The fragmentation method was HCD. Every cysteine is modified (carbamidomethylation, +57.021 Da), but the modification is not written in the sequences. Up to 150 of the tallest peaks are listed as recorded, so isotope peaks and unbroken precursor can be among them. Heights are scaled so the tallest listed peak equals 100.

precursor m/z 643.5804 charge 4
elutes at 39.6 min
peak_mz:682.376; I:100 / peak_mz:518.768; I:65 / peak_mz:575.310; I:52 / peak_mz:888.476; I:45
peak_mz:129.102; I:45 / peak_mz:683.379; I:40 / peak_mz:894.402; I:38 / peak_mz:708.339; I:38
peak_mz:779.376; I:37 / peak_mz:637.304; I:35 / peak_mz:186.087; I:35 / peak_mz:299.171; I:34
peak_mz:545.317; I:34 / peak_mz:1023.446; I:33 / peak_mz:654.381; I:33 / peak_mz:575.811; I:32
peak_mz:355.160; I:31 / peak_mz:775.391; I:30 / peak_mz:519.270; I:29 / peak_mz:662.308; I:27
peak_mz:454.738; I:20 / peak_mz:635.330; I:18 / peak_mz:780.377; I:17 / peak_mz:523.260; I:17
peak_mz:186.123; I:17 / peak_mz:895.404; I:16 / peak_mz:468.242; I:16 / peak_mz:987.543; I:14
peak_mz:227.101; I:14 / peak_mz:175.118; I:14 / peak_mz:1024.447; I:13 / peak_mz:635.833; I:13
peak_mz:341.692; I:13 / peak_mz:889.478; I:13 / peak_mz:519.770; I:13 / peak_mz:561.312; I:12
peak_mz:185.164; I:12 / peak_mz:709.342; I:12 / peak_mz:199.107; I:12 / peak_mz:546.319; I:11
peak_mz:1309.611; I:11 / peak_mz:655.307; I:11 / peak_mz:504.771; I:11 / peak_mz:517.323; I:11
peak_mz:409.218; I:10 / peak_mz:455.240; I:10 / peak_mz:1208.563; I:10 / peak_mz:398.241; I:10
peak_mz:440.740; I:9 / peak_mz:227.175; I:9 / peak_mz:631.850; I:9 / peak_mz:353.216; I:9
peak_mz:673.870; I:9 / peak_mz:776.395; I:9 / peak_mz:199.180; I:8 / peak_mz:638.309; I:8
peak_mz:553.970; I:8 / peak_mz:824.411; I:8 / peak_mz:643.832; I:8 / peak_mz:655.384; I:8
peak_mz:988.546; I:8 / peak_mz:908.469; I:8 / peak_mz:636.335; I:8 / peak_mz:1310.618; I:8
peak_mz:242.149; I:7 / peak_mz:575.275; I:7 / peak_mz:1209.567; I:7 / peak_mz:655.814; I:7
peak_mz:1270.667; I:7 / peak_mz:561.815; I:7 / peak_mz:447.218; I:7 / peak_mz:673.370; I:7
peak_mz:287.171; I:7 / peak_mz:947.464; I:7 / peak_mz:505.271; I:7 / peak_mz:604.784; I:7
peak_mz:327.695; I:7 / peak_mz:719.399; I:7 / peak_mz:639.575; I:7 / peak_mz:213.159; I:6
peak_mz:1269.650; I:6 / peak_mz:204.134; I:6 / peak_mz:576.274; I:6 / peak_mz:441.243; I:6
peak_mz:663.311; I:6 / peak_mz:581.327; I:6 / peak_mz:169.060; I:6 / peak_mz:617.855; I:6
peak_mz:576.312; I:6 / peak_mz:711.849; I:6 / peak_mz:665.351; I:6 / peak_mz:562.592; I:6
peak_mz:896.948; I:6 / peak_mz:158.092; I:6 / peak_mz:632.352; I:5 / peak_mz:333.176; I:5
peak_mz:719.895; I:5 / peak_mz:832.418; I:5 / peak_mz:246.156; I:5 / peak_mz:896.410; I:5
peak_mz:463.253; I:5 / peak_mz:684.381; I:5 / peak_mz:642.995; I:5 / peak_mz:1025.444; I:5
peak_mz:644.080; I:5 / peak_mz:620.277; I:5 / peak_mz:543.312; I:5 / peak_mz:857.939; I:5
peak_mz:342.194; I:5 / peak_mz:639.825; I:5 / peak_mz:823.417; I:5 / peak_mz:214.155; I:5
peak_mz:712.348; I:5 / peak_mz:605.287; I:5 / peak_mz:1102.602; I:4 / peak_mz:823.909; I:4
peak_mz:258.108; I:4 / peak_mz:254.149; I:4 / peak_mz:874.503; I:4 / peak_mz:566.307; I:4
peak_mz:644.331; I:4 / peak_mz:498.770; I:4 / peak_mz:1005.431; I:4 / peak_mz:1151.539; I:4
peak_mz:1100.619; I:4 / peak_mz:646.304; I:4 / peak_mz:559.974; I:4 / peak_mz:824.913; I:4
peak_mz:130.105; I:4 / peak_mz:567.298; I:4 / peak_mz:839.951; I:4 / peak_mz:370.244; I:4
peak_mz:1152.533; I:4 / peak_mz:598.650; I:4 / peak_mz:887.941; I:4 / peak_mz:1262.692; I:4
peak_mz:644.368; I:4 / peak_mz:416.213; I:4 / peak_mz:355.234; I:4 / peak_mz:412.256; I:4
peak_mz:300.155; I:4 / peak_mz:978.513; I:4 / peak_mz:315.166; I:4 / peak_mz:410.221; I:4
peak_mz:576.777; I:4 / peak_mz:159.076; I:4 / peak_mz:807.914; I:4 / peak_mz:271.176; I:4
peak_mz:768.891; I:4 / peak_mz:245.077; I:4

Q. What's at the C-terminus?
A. R, that is, arginine.

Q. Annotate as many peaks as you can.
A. 175.118 (y1 +R), 246.156 (y2 +A), 409.218 (y3 +Y), 523.260 (y4 +N), 637.304 (y5 +N), 708.339 (y6 +A), 779.376 (y7 +A), 894.402 (y8 +D), 1023.446 (y9 +E), 1151.539 (y10 +K), 1208.563 (y11 +G), 604.784 (y11(2+)), 1309.611 (y12 +T), 655.307 (y12(2+)), 711.849 (y13(2+) +I), 832.418 (y15(2+) +QL), 896.948 (y16(2+) +E), 545.317 (b4), 682.376 (b5 +H), 341.692 (b5(2+)), 908.469 (b7 +PE), 454.738 (b7(2+)), 518.768 (b8(2+) +Q), 575.310 (b9(2+) +L), 1262.692 (b10 +I), 631.850 (b10(2+)), 559.974 (b14(3+)), 158.092 (y1-NH3), 620.277 (y5-NH3), 1005.431 (y9-H2O), 646.304 (y12-H2O(2+)), 823.417 (y15-H2O(2+)), 887.941 (y16-H2O(2+)), 665.351 (b5-NH3), 333.176 (b5-NH3(2+)), 566.307 (b9-H2O(2+)), 673.370 (b11-H2O(2+)), 517.323 (a4), 654.381 (a5), 159.076 (int TG), 186.087 (int AN), 186.123 (int GK), 199.107 (int PE-CO), 199.180 (int LI-CO), 214.155 (int QL-CO), 227.101 (int PE), 227.175 (int LI), 242.149 (int QL), 245.077 (int ED), 258.108 (int EQ), 287.171 (int TGK), 315.166 (int GKE), 355.160 (int PEQ), 355.234 (int QLI), 416.213 (int TGKE), 468.242 (int PEQL), 581.327 (int PEQLI), 342.194 (b5(2+) isotope), 410.221 (y3 isotope), 455.240 (b7(2+) isotope), 519.270 (b8(2+) isotope), 519.770 (b8(2+) 2nd isotope), 546.319 (b4 isotope), 575.811 (b9(2+) isotope), 576.312 (b9(2+) 2nd isotope), 605.287 (y11(2+) isotope), 632.352 (b10(2+) isotope), 638.309 (y5 isotope), 655.384 (a5 isotope), 655.814 (y12(2+) isotope), 673.870 (b11-H2O(2+) isotope), 683.379 (b5 isotope), 684.381 (b5 2nd isotope), 709.342 (y6 isotope), 712.348 (y13(2+) isotope), 780.377 (y7 isotope), 895.404 (y8 isotope), 896.410 (y8 2nd isotope), 1024.447 (y9 isotope), 1025.444 (y9 2nd isotope), 1152.533 (y10 isotope), 1209.567 (y11 isotope), 1310.618 (y12 isotope)

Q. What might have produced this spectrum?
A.
- RQLFHPEQLITGKEDAANNYAR 99%

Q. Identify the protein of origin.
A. Tubulin alpha-1A chain (TUBA1A, Q71U36), residues 84 to 105; it is shared, with other genes numbering 6.